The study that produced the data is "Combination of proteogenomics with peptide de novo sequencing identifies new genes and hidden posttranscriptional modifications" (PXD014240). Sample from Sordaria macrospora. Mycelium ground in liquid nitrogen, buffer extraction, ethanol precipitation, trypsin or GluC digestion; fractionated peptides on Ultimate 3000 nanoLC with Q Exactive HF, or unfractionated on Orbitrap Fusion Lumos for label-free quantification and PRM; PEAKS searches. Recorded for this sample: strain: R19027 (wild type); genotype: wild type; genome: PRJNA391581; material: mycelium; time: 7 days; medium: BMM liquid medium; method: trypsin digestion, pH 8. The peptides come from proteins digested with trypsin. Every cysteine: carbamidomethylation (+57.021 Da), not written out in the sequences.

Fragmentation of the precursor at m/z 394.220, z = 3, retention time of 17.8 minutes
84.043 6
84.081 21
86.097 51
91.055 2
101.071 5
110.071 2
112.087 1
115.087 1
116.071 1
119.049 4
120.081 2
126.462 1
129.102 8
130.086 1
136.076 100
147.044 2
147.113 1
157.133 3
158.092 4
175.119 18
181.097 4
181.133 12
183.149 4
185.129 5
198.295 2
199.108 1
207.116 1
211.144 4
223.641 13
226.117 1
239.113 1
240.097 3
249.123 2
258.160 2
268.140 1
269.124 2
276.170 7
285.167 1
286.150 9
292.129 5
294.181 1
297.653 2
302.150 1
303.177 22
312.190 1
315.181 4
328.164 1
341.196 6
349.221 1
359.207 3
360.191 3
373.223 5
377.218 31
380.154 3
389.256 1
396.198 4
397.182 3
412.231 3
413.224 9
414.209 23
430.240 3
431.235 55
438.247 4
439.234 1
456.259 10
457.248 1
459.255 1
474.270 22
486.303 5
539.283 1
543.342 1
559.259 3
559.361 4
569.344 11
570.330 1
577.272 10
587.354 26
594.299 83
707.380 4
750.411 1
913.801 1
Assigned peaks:
175.119 y1+ +R
303.177 y2+ +Q
431.235 y3+ +Q
594.299 y4+ +Y
297.653 y4++
707.380 y5+ +L
276.170 b2+ +KF
377.218 b3+ +T
474.270 b4+ +P
587.354 b5+ +L
294.181 b5++
750.411 b6+ +Y
158.092 y1-NH3+
285.167 y2-H2O+
286.150 y2-NH3+
413.224 y3-H2O+
414.209 y3-NH3+
577.272 y4-NH3+
258.160 b2-H2O+
359.207 b3-H2O+
360.191 b3-NH3+
456.259 b4-H2O+
457.248 b4-NH3+
569.344 b5-H2O+
570.330 b5-NH3+
349.221 a3+
559.361 a5+
181.097 int TP-H2O
183.149 int PL-CO
199.108 int TP
211.144 int PL
249.123 int FT
292.129 int YQ
312.190 int TPL
84.043 immonium Q-NH3
84.081 immonium K-NH3
86.097 immonium L/I
101.071 immonium Q
112.087 immonium R-NH3
120.081 immonium F
136.076 immonium Y
ID: KFTPLYQQR (prob. 0.99)
Intensity explained: 83%
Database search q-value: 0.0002
Peptide ends: one end was not made by the enzyme